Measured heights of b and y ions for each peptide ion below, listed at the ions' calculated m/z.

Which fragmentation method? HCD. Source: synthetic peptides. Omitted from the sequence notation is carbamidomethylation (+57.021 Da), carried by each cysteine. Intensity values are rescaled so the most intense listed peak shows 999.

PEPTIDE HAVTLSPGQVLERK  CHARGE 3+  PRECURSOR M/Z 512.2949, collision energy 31
147.11 40 y1
209.10 480 b2
273.17 40 y4^2+
303.21 140 y2
305.17 40 b6^2+
308.17 170 b3
322.71 120 y5^2+
382.21 100 b8^2+
386.74 70 y6^2+
409.22 250 b4
415.25 50 y7^2+
432.26 220 y3
446.24 20 b9^2+
463.77 999 y8^2+
495.77 20 b10^2+
507.29 230 y9^2+
522.30 380 b5
545.34 839 y4
563.83 20 y10^2+
609.34 819 b6
614.36 70 y11^2+
644.41 679 y5
663.89 170 y12^2+
699.41 110 y13^2+
763.41 130 b8
772.47 280 y6
829.49 529 y7
891.47 180 b9
926.54 549 y8
990.54 20 b10
1013.57 130 y9
1126.66 10 y10

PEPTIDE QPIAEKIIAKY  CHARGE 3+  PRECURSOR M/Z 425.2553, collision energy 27
182.08 295 y1
247.65 33 y4^2+
304.19 82 y5^2+
310.18 295 y2
368.24 246 y6^2+
381.21 393 y3
432.76 115 y7^2+
468.28 999 y8^2+
494.30 622 y4
524.82 295 y9^2+
546.84 229 b10^2+
573.35 65 y10^2+
607.38 246 y5
735.48 82 y6
864.52 33 y7
935.56 49 y8

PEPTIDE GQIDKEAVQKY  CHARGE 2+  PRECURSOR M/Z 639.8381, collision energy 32
182.08 130 y1
186.09 999 b2
299.17 90 b3
310.18 619 y2
438.23 160 y3
547.30 90 y9^2+
671.34 330 b6
742.37 290 b7
841.44 390 b8
865.48 160 y7
969.50 240 b9
980.50 310 y8
1093.59 230 y9

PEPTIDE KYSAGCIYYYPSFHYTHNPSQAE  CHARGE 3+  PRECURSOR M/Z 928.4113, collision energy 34
148.06 731 y1
219.10 512 y2
292.17 439 b2
334.15 73 b6^2+
347.16 244 y3
379.20 146 b3
390.69 122 b7^2+
434.19 122 y4
450.23 146 b4
472.22 146 b8^2+
507.26 122 b5
531.24 999 y5
553.75 49 b9^2+
592.26 49 y10^2+
635.28 171 b10^2+
645.28 171 y6
667.29 536 b6
757.84 98 y13^2+
780.37 902 b7
782.34 219 y7
869.39 146 b14^2+
883.39 146 y8
943.43 707 b8
950.92 73 b15^2+
1001.45 122 b16^2+
1046.45 98 y9
1069.98 98 b17^2+
1106.50 560 b9
1127.00 219 b18^2+
1183.51 122 y10
1219.04 49 b20^2+
1269.56 268 b10
1514.67 49 y13

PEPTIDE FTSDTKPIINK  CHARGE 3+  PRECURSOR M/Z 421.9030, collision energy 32
147.11 240 y1
249.12 190 b2
261.16 529 y2
292.69 130 y5^2+
356.74 30 y6^2+
374.24 320 y3
407.26 100 y7^2+
451.18 20 b4
464.78 60 y8^2+
487.32 100 y4
508.29 230 y9^2+
558.82 150 y10^2+
584.38 999 y5
712.47 90 y6
813.52 90 y7
928.55 70 y8
1015.58 20 y9

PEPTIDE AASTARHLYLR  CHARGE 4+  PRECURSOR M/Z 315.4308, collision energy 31
143.08 140 b2
175.12 999 y1
288.20 250 y2
343.87 30 y8^3+
372.88 80 y9^3+
429.26 60 y6^2+
451.27 460 y3
464.78 370 y7^2+
515.30 689 y8^2+
558.82 839 y9^2+
564.35 220 y4
701.41 190 y5

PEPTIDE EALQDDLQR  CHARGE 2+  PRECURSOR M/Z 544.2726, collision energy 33
175.12 190 y1
201.09 370 b2
303.18 160 y2
314.17 40 b3
387.69 70 y6^2+
416.26 250 y3
444.23 90 y7^2+
531.29 310 y4
646.32 999 y5
774.37 759 y6
887.46 280 y7
958.50 30 y8

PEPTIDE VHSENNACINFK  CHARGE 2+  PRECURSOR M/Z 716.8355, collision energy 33
147.11 110 y1
237.13 999 b2
294.18 160 y2
324.17 130 b3
376.67 20 b7^2+
408.22 220 y3
453.21 20 b4
521.31 100 y4
567.25 30 b5
667.30 410 y11^2+
681.34 110 y5
866.42 50 y7
912.36 70 b8
980.46 100 y8
1025.45 30 b9
1109.50 110 y9
1139.49 50 b10
1196.54 569 y10
1286.56 10 b11

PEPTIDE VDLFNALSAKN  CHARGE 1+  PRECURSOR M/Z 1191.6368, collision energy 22
419.22 420 y4
532.31 330 y5
660.34 380 b6
773.42 639 b7
860.45 400 b8
931.49 699 b9
977.54 999 y9
1059.58 939 b10

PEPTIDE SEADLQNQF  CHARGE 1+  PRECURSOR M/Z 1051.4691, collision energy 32
166.09 20 y1
217.08 689 b2
288.12 260 b3
294.14 120 y2
403.15 999 b4
408.19 120 y3
516.23 430 b5
536.25 70 y4
644.29 160 b6
758.33 110 b7
886.39 80 b8